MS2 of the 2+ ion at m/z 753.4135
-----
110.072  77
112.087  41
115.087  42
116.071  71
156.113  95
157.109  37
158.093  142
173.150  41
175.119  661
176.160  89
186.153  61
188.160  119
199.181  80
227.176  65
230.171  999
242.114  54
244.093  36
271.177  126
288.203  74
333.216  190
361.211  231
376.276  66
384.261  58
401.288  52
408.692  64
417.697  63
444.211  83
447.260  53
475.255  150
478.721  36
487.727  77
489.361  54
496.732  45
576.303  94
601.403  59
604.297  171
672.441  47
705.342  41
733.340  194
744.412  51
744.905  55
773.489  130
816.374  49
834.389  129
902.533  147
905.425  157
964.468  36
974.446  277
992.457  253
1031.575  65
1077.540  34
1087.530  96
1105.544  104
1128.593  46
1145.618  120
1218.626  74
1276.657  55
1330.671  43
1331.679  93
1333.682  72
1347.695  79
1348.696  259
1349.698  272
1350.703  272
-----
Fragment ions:
ion	m/z
y1+ +R	175.119
y2+ +L	288.203
y3+ +L	401.288
y5+ +SL	601.403
y6+ +A	672.441
y7+ +T	773.489
y8+ +E	902.533
y9+ +E	1031.575
y10+ +N	1145.618
b1+ +[TMT6plex]-M	361.211
b2+ +N	475.255
b3+ +E	604.297
b4+ +E	733.340
b5+ +T	834.389
b6+ +A	905.425
b7+ +S	992.457
b8+ +L	1105.544
b9+ +L	1218.626
y1-H2O+	157.109
y1-NH3+	158.093
y2-NH3+	271.177
y3-NH3+	384.261
y10-NH3+	1128.593
b5-H2O+	816.374
b7-H2O+	974.446
b8-H2O+	1087.530
a1+	333.216
a2+	447.260
a3+	576.303
a4+	705.342
a7+	964.468
a8+	1077.540
prec-H2O++	744.412
prec-NH3++	744.905
internal LL-CO	199.181
internal LL	227.176
internal NE	244.093
imm(R-NH3)	112.087
whole tag	230.171
Potential peptides: {"[TMT6plex]-MNEETASLLLR": 0.99}
Elemental formula: C61[13C]4H113N16[15N]O21S; Explained intensity: 70%; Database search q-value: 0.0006; Measured neutral mass: 1504.812 Da; Order taken from the database: none

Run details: Sample origin: Mus musculus. Sample details: strain: C57BL/6 background; material: tibialis anterior muscle; health: mixed: healthy and Duchenne muscular dystrophy models; multiplexed genotypes: wild type, mdx, mdx52 (3 mice each); fraction: IEF fraction 48. Proteolysis was carried out with trypsin. Spectra were recorded on Q Exactive using HCD fragmentation.